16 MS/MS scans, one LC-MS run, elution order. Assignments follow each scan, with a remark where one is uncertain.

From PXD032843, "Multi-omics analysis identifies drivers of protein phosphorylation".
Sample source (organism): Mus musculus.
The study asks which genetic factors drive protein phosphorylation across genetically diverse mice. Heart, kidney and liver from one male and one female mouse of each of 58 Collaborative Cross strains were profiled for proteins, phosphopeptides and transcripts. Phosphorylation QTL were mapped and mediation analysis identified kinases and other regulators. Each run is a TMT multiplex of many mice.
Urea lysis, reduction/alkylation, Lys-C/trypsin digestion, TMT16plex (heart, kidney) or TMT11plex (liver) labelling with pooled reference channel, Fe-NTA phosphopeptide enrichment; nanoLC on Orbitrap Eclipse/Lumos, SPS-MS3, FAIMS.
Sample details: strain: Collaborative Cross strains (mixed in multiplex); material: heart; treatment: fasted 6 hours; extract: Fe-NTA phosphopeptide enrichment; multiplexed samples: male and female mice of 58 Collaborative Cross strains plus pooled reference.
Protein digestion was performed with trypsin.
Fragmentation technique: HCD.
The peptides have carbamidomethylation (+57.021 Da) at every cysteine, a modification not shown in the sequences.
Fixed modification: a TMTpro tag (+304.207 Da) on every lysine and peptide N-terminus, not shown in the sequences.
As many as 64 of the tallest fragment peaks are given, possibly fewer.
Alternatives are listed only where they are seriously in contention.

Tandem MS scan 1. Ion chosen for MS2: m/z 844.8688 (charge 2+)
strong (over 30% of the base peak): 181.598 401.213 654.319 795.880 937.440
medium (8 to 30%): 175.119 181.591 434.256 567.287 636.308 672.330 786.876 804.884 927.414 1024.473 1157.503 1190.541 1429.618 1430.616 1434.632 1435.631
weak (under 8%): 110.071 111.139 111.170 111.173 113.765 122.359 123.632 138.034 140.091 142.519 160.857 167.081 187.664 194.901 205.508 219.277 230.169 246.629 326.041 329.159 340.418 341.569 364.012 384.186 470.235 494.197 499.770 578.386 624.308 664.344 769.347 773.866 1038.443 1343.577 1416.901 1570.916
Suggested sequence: ETEGTDSPS(ph)PER (very high, 99%)
Calculated mass: 1687.7263 Da | Precursor mass error: -1.9 ppm | Backbone bonds with an ion: 6 of 11 | Protein: RNA-binding protein 20 (Rbm20, Q3UQS8) | Order not shown by the fragments: T2-E3, G4-D6, P8-S9, P10-E11
Fragment assignments:
  175.12 y1
  384.19 y3-NH3
  401.21 y3
  434.26 b1
  470.24 y4-H3PO4
  567.29 y5-H3PO4
  654.32 y6-H3PO4
  664.34 b3
  769.35 y7-H3PO4
  795.88 precursor-H3PO4^2
  927.41 y9-H3PO4
  937.44 b6
  1024.47 b7
  1157.50 y11-H3PO4
  1190.54 b9-H3PO4

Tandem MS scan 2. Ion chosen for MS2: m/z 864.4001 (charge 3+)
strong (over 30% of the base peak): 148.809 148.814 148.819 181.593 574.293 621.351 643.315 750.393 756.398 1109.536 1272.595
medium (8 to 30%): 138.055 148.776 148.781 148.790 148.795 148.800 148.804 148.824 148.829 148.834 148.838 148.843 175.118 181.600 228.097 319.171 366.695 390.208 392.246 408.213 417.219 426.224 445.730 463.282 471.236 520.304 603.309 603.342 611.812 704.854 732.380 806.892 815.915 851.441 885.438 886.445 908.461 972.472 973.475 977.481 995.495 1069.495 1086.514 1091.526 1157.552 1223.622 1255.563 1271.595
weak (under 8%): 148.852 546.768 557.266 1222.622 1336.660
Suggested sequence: SAGTETGSNINANSELS(ph)PSAGSR (very high, 99%)
Calculated mass: 2590.1833 Da | Precursor mass error: -1.9 ppm | Backbone bonds with an ion: 15 of 22 | Protein: Sister chromatid cohesion protein PDS5 homolog A (Pds5a, Q6A026) | Order not shown by the fragments: A12-S17, P18-S19, G21-S22
Fragment assignments:
  175.12 y1
  319.17 y3
  390.21 y4
  392.25 b1
  463.28 b2
  520.30 b3
  557.27 y6-NH3
  574.29 y6
  603.34 b4-H2O
  621.35 b4
  643.32 y7-H3PO4
  732.38 b5-H2O
  750.39 b5
  756.40 y8-H3PO4
  851.44 b6
  885.44 y9-H3PO4
  886.45 y9-H3PO4 13C
  908.46 b7
  972.47 y10-H3PO4
  973.48 y10-H3PO4 13C
  977.48 b8-H2O
  995.50 b8
  1086.51 y11-H3PO4
  1091.53 b9-H2O
  1109.54 b9
  1157.55 y12-H3PO4
  1222.62 b10
  1223.62 b10 13C
  1271.60 y13-H3PO4
  1272.60 y13-H3PO4 13C
  1336.66 b11

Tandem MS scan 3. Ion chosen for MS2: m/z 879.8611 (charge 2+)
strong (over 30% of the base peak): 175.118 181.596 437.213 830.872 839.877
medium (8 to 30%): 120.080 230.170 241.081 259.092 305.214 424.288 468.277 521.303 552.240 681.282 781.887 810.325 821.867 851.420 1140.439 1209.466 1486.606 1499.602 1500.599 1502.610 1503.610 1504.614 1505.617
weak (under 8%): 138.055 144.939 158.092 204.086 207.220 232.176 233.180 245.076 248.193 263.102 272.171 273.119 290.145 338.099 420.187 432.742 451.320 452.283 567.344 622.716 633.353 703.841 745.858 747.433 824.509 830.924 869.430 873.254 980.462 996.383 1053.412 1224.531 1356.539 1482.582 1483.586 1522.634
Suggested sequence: FS(ph)SGGEEEDFDR (high, 95%)
Calculated mass: 1757.7106 Da | Precursor mass error: -1.7 ppm | Backbone bonds with an ion: 10 of 11 | Protein: Actin-binding LIM protein 3 (Ablim3, Q69ZX8) | Order not shown by the fragments: G5-E6
Fragment assignments:
  120.08 imm(F)
  158.09 y1-NH3
  175.12 y1
  241.08 int. EE-H2O
  245.08 int. ED
  259.09 int. EE
  263.10 int. DF
  273.12 y2-NH3
  290.15 y2
  305.21 whole tag
  420.19 y3-NH3
  424.29 a1
  437.21 y3
  452.28 b1
  521.30 b2-H3PO4
  552.24 y4
  681.28 y5
  810.33 y6
  830.87 precursor-H3PO4^2
  851.42 b6-H3PO4
  980.46 b7-H3PO4
  996.38 y8
  1053.41 y9
  1140.44 y10
  1209.47 y11-H3PO4
  1224.53 b9-H3PO4

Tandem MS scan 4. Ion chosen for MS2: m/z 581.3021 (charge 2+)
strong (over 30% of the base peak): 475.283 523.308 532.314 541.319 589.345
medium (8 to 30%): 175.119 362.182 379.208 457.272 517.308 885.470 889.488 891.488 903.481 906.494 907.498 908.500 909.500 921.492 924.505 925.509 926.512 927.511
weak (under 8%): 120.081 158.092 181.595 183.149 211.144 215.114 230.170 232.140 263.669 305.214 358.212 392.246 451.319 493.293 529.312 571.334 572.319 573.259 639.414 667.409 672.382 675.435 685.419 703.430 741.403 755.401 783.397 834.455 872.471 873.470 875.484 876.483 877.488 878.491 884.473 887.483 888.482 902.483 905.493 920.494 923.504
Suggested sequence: ST(ph)PLFGR (very high, 99%)
Calculated mass: 1160.5916 Da | Precursor mass error: -1.6 ppm | Backbone bonds with an ion: 5 of 6 | Protein: Striated muscle-specific serine/threonine-protein kinase (Speg, Q62407) | Order not shown by the fragments: P3-L4
Fragment assignments:
  120.08 imm(F)
  158.09 y1-NH3
  175.12 y1
  215.11 y2-NH3
  232.14 y2
  305.21 whole tag
  358.21 int. PLF
  362.18 y3-NH3
  379.21 y3
  392.25 b1
  475.28 b2-H3PO4
  532.31 precursor-H3PO4^2
  572.32 y5-NH3
  573.26 b2
  589.35 y5
  672.38 y6-H3PO4
  685.42 b4-H3PO4
  755.40 a4
  783.40 b4

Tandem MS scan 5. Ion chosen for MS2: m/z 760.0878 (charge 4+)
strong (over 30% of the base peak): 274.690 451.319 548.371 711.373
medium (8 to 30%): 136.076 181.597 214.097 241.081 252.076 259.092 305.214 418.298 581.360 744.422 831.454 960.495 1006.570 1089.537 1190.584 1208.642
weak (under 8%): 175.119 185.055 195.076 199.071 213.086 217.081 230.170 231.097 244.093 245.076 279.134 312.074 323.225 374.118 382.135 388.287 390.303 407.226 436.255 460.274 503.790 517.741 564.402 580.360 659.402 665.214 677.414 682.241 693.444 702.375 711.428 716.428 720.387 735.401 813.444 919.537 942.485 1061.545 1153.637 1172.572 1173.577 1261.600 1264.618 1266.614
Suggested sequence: IYYSEETSS(ph)DQGNEDEEEPK (low, 60%) or IYYSEETS(ph)SDQGNEDEEEPK (low, 40%)
Protein: 1-phosphatidylinositol 4,5-bisphosphate phosphodiesterase gamma-1 (Plcg1, Q62077)
Fragment assignments (first sequence):
  136.08 imm(Y)
  199.07 int. SE-H2O
  213.09 int. ET-H2O
  217.08 int. SE
  231.10 int. ET
  241.08 int. EE-H2O
  244.09 int. DQ
  245.08 int. ED
  259.09 int. EE
  274.69 y2^2
  305.21 whole tag
  374.12 int. EDE
  390.30 a1
  418.30 b1
  451.32 y1
  548.37 y2
  581.36 b2
  659.40 y3-H2O
  677.41 y3
  716.43 a3
  744.42 b3
  813.44 b4-H2O
  831.45 b4
  942.49 b5-H2O
  960.50 b5
  1061.55 a6
  1089.54 b6
  1172.57 b7-H2O
  1173.58 b7-H2O 13C
  1190.58 b7

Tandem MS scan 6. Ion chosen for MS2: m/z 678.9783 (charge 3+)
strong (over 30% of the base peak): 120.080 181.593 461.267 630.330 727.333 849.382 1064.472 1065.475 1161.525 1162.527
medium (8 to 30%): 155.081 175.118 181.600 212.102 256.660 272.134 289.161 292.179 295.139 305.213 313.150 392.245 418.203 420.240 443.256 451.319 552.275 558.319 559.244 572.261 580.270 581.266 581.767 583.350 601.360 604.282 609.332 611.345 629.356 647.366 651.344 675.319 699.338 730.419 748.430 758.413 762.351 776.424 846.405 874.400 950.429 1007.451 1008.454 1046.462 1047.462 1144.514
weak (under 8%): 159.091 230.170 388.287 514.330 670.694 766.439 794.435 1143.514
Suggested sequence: SS(ph)PAFPGGTSSAWENR (very high, 98%)
Calculated mass: 2033.9169 Da | Precursor mass error: -1.9 ppm | Backbone bonds with an ion: 14 of 15 | Protein: Proline rich basic protein 1 (Prob1, A0A087WR45) | Order not shown by the fragments: P3-A4
Fragment assignments:
  120.08 imm(F)
  155.08 int. PG
  159.09 imm(W)
  175.12 y1
  212.10 int. PGG
  272.13 y2-NH3
  289.16 y2
  305.21 whole tag
  313.15 int. PGGT
  392.25 b1
  418.20 y3
  461.27 b2-H3PO4
  558.32 b3-H3PO4
  559.24 b2
  572.26 y11-H2O^2
  581.27 y11^2
  604.28 y4
  629.36 b4-H3PO4
  675.32 y5
  699.34 a4
  727.33 b4
  762.35 y6
  776.42 b5-H3PO4
  846.41 a5
  849.38 y7
  874.40 b5
  950.43 y8
  1007.45 y9
  1008.45 y9 13C
  1046.46 y10-H2O
  1047.46 y10-H2O 13C
  1064.47 y10
  1065.48 y10 13C
  1143.51 y11-H2O
  1161.53 y11
  1162.53 y11 13C

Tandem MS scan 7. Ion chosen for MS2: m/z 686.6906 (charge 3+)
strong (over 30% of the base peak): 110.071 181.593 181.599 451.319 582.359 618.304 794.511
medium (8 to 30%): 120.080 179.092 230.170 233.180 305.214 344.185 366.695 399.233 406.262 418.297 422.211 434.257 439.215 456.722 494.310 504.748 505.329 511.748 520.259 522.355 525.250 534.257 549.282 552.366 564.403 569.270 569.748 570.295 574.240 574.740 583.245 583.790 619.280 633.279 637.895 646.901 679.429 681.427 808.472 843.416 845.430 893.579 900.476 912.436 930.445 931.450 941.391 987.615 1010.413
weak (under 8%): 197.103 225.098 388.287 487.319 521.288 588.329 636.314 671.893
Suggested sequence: EDS(ph)PQSHVLVMK (very high, 99%)
Calculated mass: 2057.0514 Da | Precursor mass error: -0.7 ppm | Backbone bonds with an ion: 9 of 11 | Protein: Sodium/potassium-transporting ATPase subunit alpha-2 (Atp1a2, Q6PIE5) | Order not shown by the fragments: P4-Q5, S6-H7
Fragment assignments:
  110.07 imm(H)
  197.10 int. SH-CO
  225.10 int. SH
  305.21 whole tag
  406.26 a1
  434.26 b1
  451.32 y1
  521.29 a2
  534.26 b7-H3PO4^2
  549.28 b2
  574.24 b7-H2O^2
  582.36 y2
  583.25 b7^2
  583.79 b8-H3PO4^2
  618.30 b3-H3PO4
  671.89 y9^2
  681.43 y3
  794.51 y4
  843.42 b5-H3PO4
  893.58 y5
  930.45 b6-H3PO4
  931.45 b6-H3PO4 13C
  941.39 b5
  1010.41 b6-H2O

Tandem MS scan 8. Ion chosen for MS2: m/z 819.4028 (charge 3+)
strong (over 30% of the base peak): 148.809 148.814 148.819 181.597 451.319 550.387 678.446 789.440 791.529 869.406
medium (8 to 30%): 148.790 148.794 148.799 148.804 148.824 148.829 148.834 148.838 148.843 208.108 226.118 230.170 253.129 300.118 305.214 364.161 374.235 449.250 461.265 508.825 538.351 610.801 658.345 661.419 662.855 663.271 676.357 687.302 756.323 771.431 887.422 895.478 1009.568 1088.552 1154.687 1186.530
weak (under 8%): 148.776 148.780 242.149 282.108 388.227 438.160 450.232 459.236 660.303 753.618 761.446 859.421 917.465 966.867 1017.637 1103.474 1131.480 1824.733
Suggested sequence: S(ph)SQSLPSDSS(ph)PQLQVK (low, 45%) or SS(ph)QSLPSDSS(ph)PQLQVK (low, 40%) or S(ph)SQSLPSDS(ph)SPQLQVK (very low, 10%) or SS(ph)QSLPSDS(ph)SPQLQVK (very low, 5%)
Protein: Synaptojanin-1 (Synj1, D3Z656)
Fragment assignments (first sequence):
  282.11 int. PSD-H2O
  300.12 int. PSD
  305.21 whole tag
  451.32 y1
  461.27 b2-H3PO4
  508.83 y6^2
  550.39 y2
  661.42 y3-NH3
  676.36 b4-H3PO4
  678.45 y3
  687.30 b3
  756.32 b4-H2O
  789.44 b5-H3PO4
  791.53 y4
  859.42 a5
  869.41 b5-H2O
  887.42 b5
  1088.55 b8-H3PO4
  1186.53 b8

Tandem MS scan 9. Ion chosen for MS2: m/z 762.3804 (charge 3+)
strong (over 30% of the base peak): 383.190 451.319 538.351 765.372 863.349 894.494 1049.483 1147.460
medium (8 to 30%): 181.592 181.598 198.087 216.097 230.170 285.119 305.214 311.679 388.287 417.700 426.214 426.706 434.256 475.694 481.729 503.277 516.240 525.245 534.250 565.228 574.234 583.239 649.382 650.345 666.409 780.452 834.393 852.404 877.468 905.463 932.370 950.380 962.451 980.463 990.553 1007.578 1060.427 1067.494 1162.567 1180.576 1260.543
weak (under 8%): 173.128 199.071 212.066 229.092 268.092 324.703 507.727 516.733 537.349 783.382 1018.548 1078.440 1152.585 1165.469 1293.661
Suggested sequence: ES(ph)FDSQSLINNQSK (very high, 99%)
Calculated mass: 2284.1234 Da | Precursor mass error: -1.7 ppm | Backbone bonds with an ion: 11 of 13 | Protein: Sorbin and SH3 domain containing 2 (Sorbs2, D3Z0N2) | Order not shown by the fragments: S2-D4
Fragment assignments:
  198.09 int. SQ-H2O
  216.10 int. SQ
  229.09 int. NN
  305.21 whole tag
  324.70 y3-H2O^2
  434.26 b1
  451.32 y1
  503.28 b2-H3PO4
  538.35 y2
  583.24 b2-H2O
  649.38 y3-NH3
  650.35 b3-H3PO4
  666.41 y3
  765.37 b4-H3PO4
  780.45 y4
  852.40 b5-H3PO4
  863.35 b4
  877.47 y5-NH3
  894.49 y5
  932.37 b5-H2O
  950.38 b5
  980.46 b6-H3PO4
  990.55 y6-NH3
  1007.58 y6
  1060.43 b6-H2O
  1067.49 b7-H3PO4
  1078.44 b6
  1147.46 b7-H2O
  1165.47 b7
  1180.58 b8-H3PO4
  1260.54 b8-H2O
  1293.66 b9-H3PO4

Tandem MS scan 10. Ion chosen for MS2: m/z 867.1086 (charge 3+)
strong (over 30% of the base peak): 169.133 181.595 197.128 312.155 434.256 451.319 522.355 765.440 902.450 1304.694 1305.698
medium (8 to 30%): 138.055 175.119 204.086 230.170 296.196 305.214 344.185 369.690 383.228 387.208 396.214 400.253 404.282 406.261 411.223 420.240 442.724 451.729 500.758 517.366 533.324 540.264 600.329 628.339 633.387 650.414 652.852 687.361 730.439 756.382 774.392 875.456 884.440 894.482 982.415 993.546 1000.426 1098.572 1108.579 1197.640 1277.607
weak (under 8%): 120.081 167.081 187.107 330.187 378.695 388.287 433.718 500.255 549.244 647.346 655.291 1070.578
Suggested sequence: EPS(ph)SSQPVVPVDVEDQAK (low, 55%) or EPSS(ph)SQPVVPVDVEDQAK (low, 40%)
Protein: Pre-B-cell leukemia transcription factor-interacting protein 1 (Pbxip1, Q3TVI8)
Fragment assignments (first sequence):
  169.13 int. PV-CO
  197.13 int. PV
  296.20 int. PVV
  305.21 whole tag
  312.16 int. PVD
  383.23 y4^2
  406.26 a1
  411.22 int. VPVD
  434.26 b1
  451.32 y1
  522.36 y2
  540.26 int. PVDVE
  600.33 b3-H3PO4
  633.39 y3-NH3
  650.41 y3
  652.85 y9^2
  655.29 int. PVDVED
  687.36 b4-H3PO4
  765.44 y4
  774.39 b5-H3PO4
  894.48 y5
  902.45 b6-H3PO4
  982.42 b6-H2O
  993.55 y6
  1000.43 b6
  1098.57 b8-H3PO4
  1108.58 y7
  1197.64 b9-H3PO4
  1277.61 b9-H2O
  1304.69 y9
  1305.70 y9 13C

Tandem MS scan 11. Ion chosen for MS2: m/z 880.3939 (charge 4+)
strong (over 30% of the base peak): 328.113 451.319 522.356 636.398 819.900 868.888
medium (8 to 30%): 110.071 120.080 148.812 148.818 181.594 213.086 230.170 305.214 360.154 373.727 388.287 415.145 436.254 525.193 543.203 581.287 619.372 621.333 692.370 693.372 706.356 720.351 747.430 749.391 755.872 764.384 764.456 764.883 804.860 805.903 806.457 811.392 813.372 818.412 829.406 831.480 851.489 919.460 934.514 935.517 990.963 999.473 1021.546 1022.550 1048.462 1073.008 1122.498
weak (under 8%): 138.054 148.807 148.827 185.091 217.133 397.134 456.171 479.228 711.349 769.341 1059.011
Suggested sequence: MGQAGS(ph)TIS(ph)NSHAQPFDFPDDSQNAK (very low, 35%) or MGQAGS(ph)TISNS(ph)HAQPFDFPDDSQNAK (very low, 35%) or MGQAGSTIS(ph)NS(ph)HAQPFDFPDDSQNAK (very low, 10%) or MGQAGST(ph)ISNS(ph)HAQPFDFPDDSQNAK (very low, 10%)
Protein: Gap junction alpha-1 protein (Gja1, P23242)
Fragment assignments (first sequence):
  110.07 imm(H)
  120.08 imm(F)
  185.09 int. PD-CO
  213.09 int. PD
  305.21 whole tag
  328.11 int. PDD
  360.15 int. PFD
  415.15 int. PDDS
  436.25 b1
  451.32 y1
  522.36 y2
  543.20 int. PDDSQ
  581.29 y8-NH3^2
  619.37 y3-NH3
  621.33 b3
  636.40 y3
  692.37 b4
  747.43 y4-NH3
  749.39 b5
  764.46 y4
  769.34 b12-H3PO4^2
  804.86 b13-H3PO4^2
  818.41 b6-H3PO4
  851.49 y5
  868.89 b14-H3PO4^2
  919.46 b7-H3PO4
  1048.46 b17-H3PO4^2

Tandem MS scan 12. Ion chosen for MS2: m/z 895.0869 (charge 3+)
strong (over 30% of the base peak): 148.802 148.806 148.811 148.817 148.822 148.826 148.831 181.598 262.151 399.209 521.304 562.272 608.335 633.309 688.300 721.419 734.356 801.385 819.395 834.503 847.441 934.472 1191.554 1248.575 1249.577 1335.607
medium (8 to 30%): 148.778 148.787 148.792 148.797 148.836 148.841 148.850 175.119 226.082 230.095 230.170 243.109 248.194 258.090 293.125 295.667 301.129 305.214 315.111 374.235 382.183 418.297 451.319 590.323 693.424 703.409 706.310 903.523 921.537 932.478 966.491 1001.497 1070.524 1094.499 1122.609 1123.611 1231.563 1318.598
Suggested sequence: S(ph)FSLLSSNQSGPCSLTAYHSR (very high, 99%)
Calculated mass: 2682.2434 Da | Precursor mass error: -1.7 ppm | Backbone bonds with an ion: 15 of 20 | Protein: Interferon gamma receptor 1 (Ifngr1, P15261) | Order not shown by the fragments: S1-S3, S6-Q9
Fragment assignments:
  175.12 y1
  230.10 int. PC-CO
  243.11 int. NQ
  258.09 int. PC
  262.15 y2
  301.13 int. YH
  305.21 whole tag
  315.11 int. GPC
  382.18 y3-NH3
  399.21 y3
  521.30 b2-H3PO4
  562.27 y4
  608.34 b3-H3PO4
  633.31 y5
  688.30 b3-H2O
  706.31 b3
  721.42 b4-H3PO4
  734.36 y6
  801.39 b4-H2O
  819.40 b4
  834.50 b5-H3PO4
  847.44 y7
  921.54 b6-H3PO4
  932.48 b5
  934.47 y8
  1001.50 b6-H2O
  1094.50 y9
  1122.61 b8-H3PO4
  1123.61 b8-H3PO4 13C
  1191.55 y10
  1248.58 y11
  1249.58 y11 13C
  1335.61 y12

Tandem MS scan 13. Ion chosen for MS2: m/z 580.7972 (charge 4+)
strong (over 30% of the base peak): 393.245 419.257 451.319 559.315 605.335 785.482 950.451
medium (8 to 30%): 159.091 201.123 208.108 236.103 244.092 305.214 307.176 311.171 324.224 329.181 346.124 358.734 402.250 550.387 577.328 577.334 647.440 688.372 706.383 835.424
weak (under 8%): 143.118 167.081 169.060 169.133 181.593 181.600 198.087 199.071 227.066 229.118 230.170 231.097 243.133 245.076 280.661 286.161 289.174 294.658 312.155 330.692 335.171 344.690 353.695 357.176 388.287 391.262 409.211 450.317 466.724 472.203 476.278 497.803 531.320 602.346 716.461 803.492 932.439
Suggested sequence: NWTEDIEGGISS(ph)PVK (very high, 98%)
Calculated mass: 2319.1645 Da | Precursor mass error: -2.1 ppm | Backbone bonds with an ion: 8 of 14 | Protein: Nuclear factor 1 C-type (Nfic, P70255) | Order not shown by the fragments: I6-S12
Fragment assignments:
  159.09 imm(W)
  201.12 int. IS
  227.07 int. ED-H2O
  229.12 int. DI
  231.10 int. TE
  243.13 int. IE
  244.09 int. EGG
  245.08 int. ED
  305.21 whole tag
  324.22 y3^2
  346.12 int. TED
  357.18 int. IEGG
  358.73 y4-H3PO4^2
  391.26 a1
  402.25 y5-H3PO4^2
  419.26 b1
  451.32 y1
  550.39 y2
  605.34 b2
  647.44 y3
  688.37 b3-H2O
  706.38 b3
  716.46 y4-H3PO4
  803.49 y5-H3PO4
  835.42 b4
  932.44 b5-H2O
  950.45 b5

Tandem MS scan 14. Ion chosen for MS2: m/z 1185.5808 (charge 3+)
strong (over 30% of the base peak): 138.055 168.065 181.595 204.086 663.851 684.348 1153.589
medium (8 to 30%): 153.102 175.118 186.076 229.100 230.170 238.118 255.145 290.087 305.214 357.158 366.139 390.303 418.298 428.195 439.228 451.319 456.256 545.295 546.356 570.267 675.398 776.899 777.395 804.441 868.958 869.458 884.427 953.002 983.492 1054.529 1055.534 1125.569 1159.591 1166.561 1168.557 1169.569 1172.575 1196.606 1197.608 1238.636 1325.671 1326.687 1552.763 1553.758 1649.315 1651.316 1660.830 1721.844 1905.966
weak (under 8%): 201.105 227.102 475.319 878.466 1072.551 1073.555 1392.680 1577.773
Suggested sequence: LGAEEERPGT(ph)PELAPAPMQAAAVAEPMPSPR (very high, 99%)
Calculated mass: 3553.7271 Da | Precursor mass error: -1.8 ppm | Backbone bonds with an ion: 15 of 30 | Protein: SH3 and multiple ankyrin repeat domains protein 3 (Shank3, Q4ACU6) | Order not shown by the fragments: E6-R7, P8-A16, P17-Q19, A24-E25, P26-M27, P28-P30
Fragment assignments:
  175.12 y1
  255.15 y2-NH3
  305.21 whole tag
  357.16 int. PMQ
  390.30 a1
  418.30 b1
  428.20 int. APMQ
  439.23 y4-NH3
  456.26 y4
  475.32 b2
  545.30 b7^2
  546.36 b3
  570.27 y5-NH3
  663.85 b10-H3PO4^2
  675.40 b4
  684.35 y6
  804.44 b5
  868.96 b14-H3PO4^2
  869.46 b14-H3PO4^2 13C
  884.43 y8
  983.49 y9
  1054.53 y10
  1072.55 b7-NH3
  1073.56 b7-NH3 13C
  1125.57 y11
  1196.61 y12
  1326.69 b10-H3PO4
  1552.76 y15
  1553.76 y15 13C

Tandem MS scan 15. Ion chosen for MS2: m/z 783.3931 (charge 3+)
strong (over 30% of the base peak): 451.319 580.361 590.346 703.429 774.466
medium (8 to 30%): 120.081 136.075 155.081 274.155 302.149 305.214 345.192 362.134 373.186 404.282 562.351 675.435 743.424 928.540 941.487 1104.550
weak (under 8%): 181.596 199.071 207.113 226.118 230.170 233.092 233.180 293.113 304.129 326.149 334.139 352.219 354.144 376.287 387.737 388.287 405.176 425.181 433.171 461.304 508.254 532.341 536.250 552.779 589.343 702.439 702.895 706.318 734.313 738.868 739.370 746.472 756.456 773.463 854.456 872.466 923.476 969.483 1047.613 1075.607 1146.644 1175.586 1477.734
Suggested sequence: VGEIAPGFAYS(ph)EYEK (very high, 99%)
Calculated mass: 2347.1634 Da | Precursor mass error: -2.5 ppm | Backbone bonds with an ion: 12 of 14 | Protein: Titin (Ttn, A2ASS6) | Order not shown by the fragments: P6-G7, Y10-S11
Fragment assignments:
  120.08 imm(F)
  136.08 imm(Y)
  155.08 int. PG
  226.12 int. APG
  293.11 int. EY
  302.15 int. PGF
  305.21 whole tag
  373.19 int. APGF
  376.29 a1
  404.28 b1
  451.32 y1
  461.30 b2
  536.25 int. PGFAY
  552.78 y6-H3PO4^2
  562.35 a3
  580.36 y2
  590.35 b3
  675.44 a4
  703.43 b4
  738.87 y10-H3PO4^2
  739.37 y10-H3PO4^2 13C
  743.42 y3
  746.47 a5
  756.46 b5-H2O
  774.47 b5
  854.46 y4-H2O
  872.47 y4
  928.54 b7
  941.49 y5-H3PO4
  1047.61 a8
  1075.61 b8
  1104.55 y6-H3PO4
  1146.64 b9
  1175.59 y7-H3PO4

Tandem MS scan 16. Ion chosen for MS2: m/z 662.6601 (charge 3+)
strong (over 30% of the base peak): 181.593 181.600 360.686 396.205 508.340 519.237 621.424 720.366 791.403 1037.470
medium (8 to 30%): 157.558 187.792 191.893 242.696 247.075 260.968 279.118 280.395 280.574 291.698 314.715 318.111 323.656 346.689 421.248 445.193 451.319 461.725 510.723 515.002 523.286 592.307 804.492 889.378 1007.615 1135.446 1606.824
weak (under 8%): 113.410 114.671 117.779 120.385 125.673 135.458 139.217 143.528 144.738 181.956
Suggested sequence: SMS(ph)QAMDMVLGK (very high, 98%)
Calculated mass: 1984.9682 Da | Precursor mass error: -4.9 ppm | Backbone bonds with an ion: 6 of 11 | Protein: Perilipin-5 (Plin5, Q8BVZ1) | Order not shown by the fragments: S1-M2, S3-A5, M6-D7, M8-V9
Fragment assignments:
  318.11 int. AMD
  451.32 y1
  508.34 y2
  523.29 b2
  592.31 b3-H3PO4
  621.42 y3
  720.37 b4-H3PO4
  791.40 b5-H3PO4
  889.38 b5
  1037.47 b7-H3PO4
  1135.45 b7